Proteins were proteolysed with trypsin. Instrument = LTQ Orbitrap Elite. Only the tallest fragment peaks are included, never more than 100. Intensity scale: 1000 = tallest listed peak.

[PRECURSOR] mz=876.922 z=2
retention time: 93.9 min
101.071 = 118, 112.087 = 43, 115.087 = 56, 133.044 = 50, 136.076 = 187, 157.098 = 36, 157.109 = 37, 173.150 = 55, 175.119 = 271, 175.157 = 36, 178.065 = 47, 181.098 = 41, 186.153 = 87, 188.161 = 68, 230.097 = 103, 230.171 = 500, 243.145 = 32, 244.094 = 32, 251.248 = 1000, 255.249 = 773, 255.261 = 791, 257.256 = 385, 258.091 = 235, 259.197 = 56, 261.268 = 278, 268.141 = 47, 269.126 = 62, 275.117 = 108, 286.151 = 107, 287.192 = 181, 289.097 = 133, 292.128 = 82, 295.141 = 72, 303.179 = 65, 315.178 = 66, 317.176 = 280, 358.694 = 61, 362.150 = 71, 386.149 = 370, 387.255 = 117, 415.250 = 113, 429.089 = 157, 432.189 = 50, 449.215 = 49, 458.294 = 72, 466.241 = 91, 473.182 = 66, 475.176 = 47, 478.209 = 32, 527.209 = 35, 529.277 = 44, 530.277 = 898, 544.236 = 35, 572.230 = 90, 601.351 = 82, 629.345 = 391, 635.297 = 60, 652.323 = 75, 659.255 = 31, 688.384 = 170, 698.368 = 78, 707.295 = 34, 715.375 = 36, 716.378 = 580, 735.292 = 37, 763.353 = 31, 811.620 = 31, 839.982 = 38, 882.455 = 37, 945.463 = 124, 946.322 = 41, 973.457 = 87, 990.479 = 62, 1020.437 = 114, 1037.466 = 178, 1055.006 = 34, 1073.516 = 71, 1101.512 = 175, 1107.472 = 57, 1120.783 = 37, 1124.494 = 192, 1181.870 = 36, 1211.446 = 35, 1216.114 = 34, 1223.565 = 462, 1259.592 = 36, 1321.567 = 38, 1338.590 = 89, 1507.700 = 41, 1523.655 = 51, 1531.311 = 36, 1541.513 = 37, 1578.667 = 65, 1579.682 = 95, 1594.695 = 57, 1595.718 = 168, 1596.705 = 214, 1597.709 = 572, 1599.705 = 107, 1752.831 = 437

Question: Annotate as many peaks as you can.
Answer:
immonium Q	101.071
immonium R-NH3	112.087
immonium C(cam)	133.044
immonium Y	136.076
y1-H2O	157.109
y1	175.119
cleaved tag	230.171
a1	259.197
y2-NH3	286.151
b1	287.192
y2	303.179
int PC(cam)Q	386.149
a2	387.255
b2	415.250
y3-NH3	449.215
y3	466.241
int SPC(cam)Q	473.182
int C(cam)QW	475.176
int QWY	478.209
b3	530.277
int PC(cam)QW	572.230
a4	601.351
b4	629.345
y4-NH3	635.297
y4	652.323
a5	688.384
b5-H2O	698.368
b5	716.378
int PC(cam)QWY	735.292
y5-NH3	763.353
a7	945.463
b7	973.457
y7-NH3	1020.437
y7	1037.466
b8	1101.512
y8-NH3	1107.472
y8	1124.494
y9	1223.565
y10-NH3	1321.567
y10	1338.590
p	1752.831

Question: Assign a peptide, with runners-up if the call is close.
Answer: (tmt)-GQDVSPC(cam)QWYQR (0.99)

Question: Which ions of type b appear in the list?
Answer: b1, b2, b3, b4, b5, b7 and b8.

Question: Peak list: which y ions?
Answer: y1, y2, y3, y4, y7, y8, y9 and y10.